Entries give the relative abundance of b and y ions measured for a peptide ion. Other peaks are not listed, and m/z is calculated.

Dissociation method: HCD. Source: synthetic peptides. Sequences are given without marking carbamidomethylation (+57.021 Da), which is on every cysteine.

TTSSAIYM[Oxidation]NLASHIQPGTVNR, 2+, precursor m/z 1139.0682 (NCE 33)
175.119 19 y1
203.103 4 b2
289.162 6 y2
377.167 4 b4
388.230 4 y3
448.204 14 b5
546.299 4 y5
561.288 7 b6
643.352 100 y6
646.857 4 y12^2
724.351 4 b7
771.411 42 y7
858.928 4 y15^2
884.495 18 y8
1021.554 25 y9
1038.021 4 y19^2
1108.586 34 y10
1179.623 36 y11
1292.707 13 y12
1393.642 5 b13
1406.750 23 y13
1553.785 6 y14
1716.849 5 y15

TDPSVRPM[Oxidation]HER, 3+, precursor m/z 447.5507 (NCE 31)
175.119 14 y1
217.082 27 b2
304.162 1 y2
421.208 3 y6^2
441.220 4 y3
470.743 14 y7^2
500.235 1 b5
514.259 52 y8^2
519.245 6 b9^2
562.785 100 y9^2
620.299 1 y10^2
656.336 1 b6
685.309 2 y5
753.389 1 b7

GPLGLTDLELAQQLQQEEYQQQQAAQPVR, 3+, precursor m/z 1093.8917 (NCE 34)
155.081 9 b2
175.119 64 y1
268.166 8 b3
274.187 6 y2
325.187 4 b4
371.240 100 y3
438.271 9 b5
499.299 27 y4
570.336 23 y5
641.373 35 y6
767.430 8 b8
769.432 18 y7
896.472 10 b9
897.490 28 y8
1009.556 16 b10
1025.549 23 y9
1080.594 5 b11
1153.607 22 y10
1208.652 7 b12
1316.671 13 y11
1445.713 6 y12
1574.756 13 y13
1702.814 7 y14

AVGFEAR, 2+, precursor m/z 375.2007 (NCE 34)
171.113 1 b2
175.119 4 y1
228.134 1 b3
290.148 58 y5^2
375.199 100 y3
375.203 100 b4